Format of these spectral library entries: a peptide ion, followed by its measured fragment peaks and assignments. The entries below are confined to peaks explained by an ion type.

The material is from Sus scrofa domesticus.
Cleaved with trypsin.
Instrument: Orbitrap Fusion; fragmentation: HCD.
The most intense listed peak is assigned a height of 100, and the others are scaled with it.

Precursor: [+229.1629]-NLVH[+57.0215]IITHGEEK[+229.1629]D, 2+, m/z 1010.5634
(110.0713,6) [Imm-H];(230.1698,56) [intact tag];(280.1752,7) [int H[+57.0215]I-CO];(294.1563,4) [int VH[+57.0215]]
(308.1712,11) [int H[+57.0215]I];(316.2180,9) [a1];(344.2129,43) [b1];(429.3025,26) [a2]
(457.2968,76) [b2];(491.3030,11) [y2];(528.3700,18) [a3];(556.3652,100) [b3]
(620.3438,10) [y3];(722.4503,24) [a4];(732.8840,13) [y10²⁺];(733.3866,13) [y10²⁺+i]
(750.4454,81) [b4];(806.4087,43) [y5];(835.5352,6) [a5];(863.5286,43) [b5]
(943.4678,28) [y6];(976.6123,16) [b6];(1001.5618,8) [parent-H2O²⁺];(1002.0543,12) [parent-NH3²⁺]
(1044.5153,34) [y7];(1059.6440,6) [b7-H2O];(1077.6624,5) [b7];(1157.5997,37) [y8]
(1270.6843,18) [y9];(1464.7703,10) [y10]
Confidence: high

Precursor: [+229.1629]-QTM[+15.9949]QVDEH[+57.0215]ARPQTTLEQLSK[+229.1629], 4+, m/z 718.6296
(101.0708,6) [Imm-Q];(102.0549,4) [Imm-E];(110.0711,5) [Imm-H];(230.1700,28) [intact tag]
(343.7237,5) [y4-H2O²⁺];(358.2288,9) [b1];(376.2757,32) [y1];(459.2766,8) [b2]
(463.3078,100) [y2];(576.3919,44) [y3];(606.3113,6) [b3];(608.9667,5) [b13³⁺]
(642.6502,6) [b14³⁺];(642.9840,10) [b14³⁺+i];(670.3718,6) [b4-CH4SO];(687.4232,13) [y4-NH3]
(704.4503,19) [y4];(723.3589,8) [b16³⁺];(734.3698,9) [b4];(800.9618,5) [y12²⁺]
(833.4927,12) [y5];(884.4687,15) [b6-CH4SO];(948.4658,7) [b6];(954.4700,4) [b14-H2O²⁺]
(963.4730,5) [b14²⁺];(963.9729,7) [b14²⁺+i];(1013.5104,5) [b7-CH4SO];(1077.5094,4) [b7]
(1084.5319,6) [b16²⁺]
Confidence: high